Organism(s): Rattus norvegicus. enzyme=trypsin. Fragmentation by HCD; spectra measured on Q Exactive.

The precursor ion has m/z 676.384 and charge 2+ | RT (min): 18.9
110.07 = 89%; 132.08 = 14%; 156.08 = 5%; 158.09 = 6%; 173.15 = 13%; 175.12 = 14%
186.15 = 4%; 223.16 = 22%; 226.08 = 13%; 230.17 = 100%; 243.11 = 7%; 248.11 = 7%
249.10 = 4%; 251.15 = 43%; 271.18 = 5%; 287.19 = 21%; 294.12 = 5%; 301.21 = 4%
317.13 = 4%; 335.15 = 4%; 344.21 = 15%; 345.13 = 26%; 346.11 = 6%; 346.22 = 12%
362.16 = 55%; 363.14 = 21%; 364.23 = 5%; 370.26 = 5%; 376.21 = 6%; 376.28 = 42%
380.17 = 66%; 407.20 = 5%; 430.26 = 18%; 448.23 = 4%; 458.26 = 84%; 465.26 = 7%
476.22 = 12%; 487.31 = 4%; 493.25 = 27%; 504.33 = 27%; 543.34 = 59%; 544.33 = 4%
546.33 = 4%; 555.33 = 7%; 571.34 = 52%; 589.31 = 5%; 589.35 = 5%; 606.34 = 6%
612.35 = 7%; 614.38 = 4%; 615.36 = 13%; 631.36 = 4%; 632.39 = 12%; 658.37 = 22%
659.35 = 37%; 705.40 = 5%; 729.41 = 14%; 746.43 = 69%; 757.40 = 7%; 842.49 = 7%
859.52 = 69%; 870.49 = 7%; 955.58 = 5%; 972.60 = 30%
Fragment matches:
mz,ion
110.07,imm. H
223.16,HL-CO internal
226.08,b2-NH3
230.17,cleaved tag
243.11,b2
251.15,HL internal
362.16,b3-H2O
363.14,b3-NH3
364.23,HLI internal
376.28,y1
380.17,b3
430.26,y5^2+
465.26,a4
476.22,b4-NH3
487.31,y2-NH3
493.25,b4
504.33,y2
555.33,y7^2+
589.31,b5-NH3
606.34,b5
614.38,y3-H2O
615.36,y3-NH3
632.39,y3
729.41,y4-NH3
746.43,y4
842.49,y5-NH3
859.52,y5
955.58,y6-NH3
972.60,y6
Possible sequences:
- NQHLINQQK(+229.16) | 99%
Theoretical neutral mass: 1350.7571 Da
Share of listed intensity explained: 62%
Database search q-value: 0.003
Protein's organism: Rattus norvegicus
Neutral mass: 1350.753 Da